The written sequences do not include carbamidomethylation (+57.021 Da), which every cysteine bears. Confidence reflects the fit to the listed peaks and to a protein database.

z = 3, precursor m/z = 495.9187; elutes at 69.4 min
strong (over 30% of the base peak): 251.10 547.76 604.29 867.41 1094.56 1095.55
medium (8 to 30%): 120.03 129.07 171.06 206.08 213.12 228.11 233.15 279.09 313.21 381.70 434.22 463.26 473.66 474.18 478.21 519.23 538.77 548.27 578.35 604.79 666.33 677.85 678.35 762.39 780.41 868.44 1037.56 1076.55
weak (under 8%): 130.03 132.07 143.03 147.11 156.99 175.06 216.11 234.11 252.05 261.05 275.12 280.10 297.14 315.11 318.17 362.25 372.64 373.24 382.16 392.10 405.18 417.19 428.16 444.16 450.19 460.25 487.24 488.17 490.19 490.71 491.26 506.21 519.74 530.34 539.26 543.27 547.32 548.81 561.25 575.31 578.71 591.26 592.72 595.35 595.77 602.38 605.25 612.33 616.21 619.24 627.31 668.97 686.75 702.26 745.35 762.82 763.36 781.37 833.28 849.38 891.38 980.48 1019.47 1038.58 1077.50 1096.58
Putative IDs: {"MFIGGLSW[Oxidation]DTSKK": "very likely"}
Mods: oxidation on W8; Mass error: +0.6 ppm; Matched intensity: 58%; Bond coverage: 12 of 12; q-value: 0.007; Protein match: Heterogeneous nuclear ribonucleoprotein D-like (HNRNPDL, O14979); Species: Homo sapiens; Neutral mass: 1484.734 Da; Stretches of unproven order: none
Assignments: immonium F (120.03), y1-H2O (129.07), y1 (147.11), a2 (251.10), y2 (275.12), b2 (279.09), y3 (362.25), y6-H2O²⁺ (381.70), y7²⁺ (434.22), y4 (463.26), a5 (478.21), y8²⁺ (490.71), b5 (506.21), y9²⁺ (519.23), y10-H2O²⁺ (538.77), y10²⁺ (547.76), y5-NH3 (561.25), y5 (578.35), y11²⁺ (604.29), b6 (619.24), y12²⁺ (677.85), y6-H2O (762.39), y6 (780.41), y6 iso1 (781.37), y7 (867.41), y7 iso1 (868.44), y8 (980.48), y9 (1037.56), y9 iso1 (1038.58), y10-H2O (1076.55), y10 (1094.56), y10 iso1 (1095.55)

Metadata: The sample was sourced from Homo sapiens. Protease: trypsin. Which instrument and fragmentation? Orbitrap Fusion Lumos and HCD. Fragments were measured at unit resolution, so match them within 0.5 m/z.